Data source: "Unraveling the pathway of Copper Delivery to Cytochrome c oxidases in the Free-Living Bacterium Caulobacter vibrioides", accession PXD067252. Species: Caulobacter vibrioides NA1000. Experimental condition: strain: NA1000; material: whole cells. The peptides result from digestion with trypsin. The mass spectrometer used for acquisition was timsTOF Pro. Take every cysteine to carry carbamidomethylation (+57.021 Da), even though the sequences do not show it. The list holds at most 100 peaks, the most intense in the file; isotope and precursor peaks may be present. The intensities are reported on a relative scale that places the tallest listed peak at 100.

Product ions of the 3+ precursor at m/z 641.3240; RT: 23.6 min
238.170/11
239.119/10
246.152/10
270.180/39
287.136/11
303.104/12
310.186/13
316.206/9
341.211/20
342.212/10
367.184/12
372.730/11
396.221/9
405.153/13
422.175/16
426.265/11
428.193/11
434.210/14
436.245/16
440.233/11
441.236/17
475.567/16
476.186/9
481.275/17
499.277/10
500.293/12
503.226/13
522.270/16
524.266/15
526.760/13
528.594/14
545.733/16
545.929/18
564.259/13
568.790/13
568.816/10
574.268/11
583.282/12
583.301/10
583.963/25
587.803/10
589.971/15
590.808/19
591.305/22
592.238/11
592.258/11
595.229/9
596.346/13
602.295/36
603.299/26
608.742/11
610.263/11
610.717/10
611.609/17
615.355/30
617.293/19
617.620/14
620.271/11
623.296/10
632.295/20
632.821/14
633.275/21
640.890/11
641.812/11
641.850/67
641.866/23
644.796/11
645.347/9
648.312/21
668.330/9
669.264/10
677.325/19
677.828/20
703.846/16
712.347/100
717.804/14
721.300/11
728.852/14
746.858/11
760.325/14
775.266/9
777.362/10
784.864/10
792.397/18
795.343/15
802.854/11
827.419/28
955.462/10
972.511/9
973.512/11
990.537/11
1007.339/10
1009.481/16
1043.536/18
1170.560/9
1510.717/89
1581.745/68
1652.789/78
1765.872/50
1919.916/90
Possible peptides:
1) GVIAASAGN[+0.9840]HAQGLAYHGAR (98%)
Modifications: deamidation on N9 | Molecular formula: C82H128N28O26 | Calculated mass: 1920.9555 Da | Precursor mass error: -2.7 ppm | Explained intensity: 36% | Cleavages seen: 11 of 19 | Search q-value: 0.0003 | Protein: L-threonine dehydratase catabolic TdcB (CCNA_03750, A0A0H3CE74) | Order not shown by the fragments: G1-V2, A7-G8, Q12-Y16, H17-G18, A19-R20
Peak assignments: 246.15 -> y2, 440.23 -> y4, 972.51 -> y9, 1043.54 -> y10, 522.27 -> y10++, 590.81 -> y11++, 648.31 -> y12++, 712.35 -> y14++, 1510.72 -> y15, 1581.75 -> y16, 1652.79 -> y17, 1765.87 -> y18, 270.18 -> b3, 341.21 -> b4, 499.28 -> b6, 827.42 -> y8-NH3, 955.46 -> y9-NH3, 746.86 -> y15-H2O++, 481.28 -> b6-H2O, 287.14 -> ASAG internal, 342.21 -> b4 isotope, 591.31 -> y11++ isotope, 973.51 -> y9 isotope